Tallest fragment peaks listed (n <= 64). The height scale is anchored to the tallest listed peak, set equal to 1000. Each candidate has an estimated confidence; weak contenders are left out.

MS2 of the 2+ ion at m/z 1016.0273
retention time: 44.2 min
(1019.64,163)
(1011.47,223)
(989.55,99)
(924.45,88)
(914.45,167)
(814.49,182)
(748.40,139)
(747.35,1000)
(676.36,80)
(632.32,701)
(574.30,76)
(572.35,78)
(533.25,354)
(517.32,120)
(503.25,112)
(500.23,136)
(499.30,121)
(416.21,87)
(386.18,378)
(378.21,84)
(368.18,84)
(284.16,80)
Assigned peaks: y5 (517.32), y8 (814.49), b3 (386.18), b4 (533.25), b5 (632.32), b6 (747.35), b3-H2O (368.18)
Possible sequences:
1. FTHFVDPAGASSPSLTGLAR | 90%
Precursor error: +8.8 ppm
Explained intensity: 62%
Backbone bonds with an ion: 6 of 19
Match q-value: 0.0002
Source protein: Predicted protein (LOC123428186, F2CRK6)

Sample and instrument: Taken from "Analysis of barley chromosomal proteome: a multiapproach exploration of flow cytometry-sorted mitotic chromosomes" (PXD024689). The material is from Hordeum vulgare. Proteolysis: trypsin. Data acquired on maXis.